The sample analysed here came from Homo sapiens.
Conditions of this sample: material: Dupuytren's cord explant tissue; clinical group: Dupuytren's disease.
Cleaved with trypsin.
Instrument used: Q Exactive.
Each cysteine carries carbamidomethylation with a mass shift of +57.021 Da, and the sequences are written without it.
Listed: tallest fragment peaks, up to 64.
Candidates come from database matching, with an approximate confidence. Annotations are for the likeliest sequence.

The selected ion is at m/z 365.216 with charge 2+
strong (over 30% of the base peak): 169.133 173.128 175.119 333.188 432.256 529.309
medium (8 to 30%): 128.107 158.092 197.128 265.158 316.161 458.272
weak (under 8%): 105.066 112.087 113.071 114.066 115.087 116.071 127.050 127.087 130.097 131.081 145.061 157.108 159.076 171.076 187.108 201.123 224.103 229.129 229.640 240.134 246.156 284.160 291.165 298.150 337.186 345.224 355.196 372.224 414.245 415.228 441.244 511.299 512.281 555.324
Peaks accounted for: imm(R-NH3) 112.087, internal-SA-CO 131.081, y1-H2O 157.108, y1-NH3 158.092, internal-SA 159.076, internal-PV-CO 169.133, a2 173.128, y1 175.119, internal-VS 187.108, internal-PV 197.128, b2 201.123, y2-NH3 229.129, y2 246.156, y5++ 265.158, internal-PVS 284.160, y3-NH3 316.161, y3 333.188, internal-PVSA 355.196, y4-H2O 414.245, y4-NH3 415.228, y4 432.256, y5-H2O 511.299, y5-NH3 512.281, y5 529.309
Interpretation: SIPVSAR
Chance of being right: 99%
Formula: C31H56N10O10
Monoisotopic mass: 728.4181 Da
Cleavages seen: 5 of 6
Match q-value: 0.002
Source protein: Tenascin (TNC, P24821)
Residues: 701-707
Species: Homo sapiens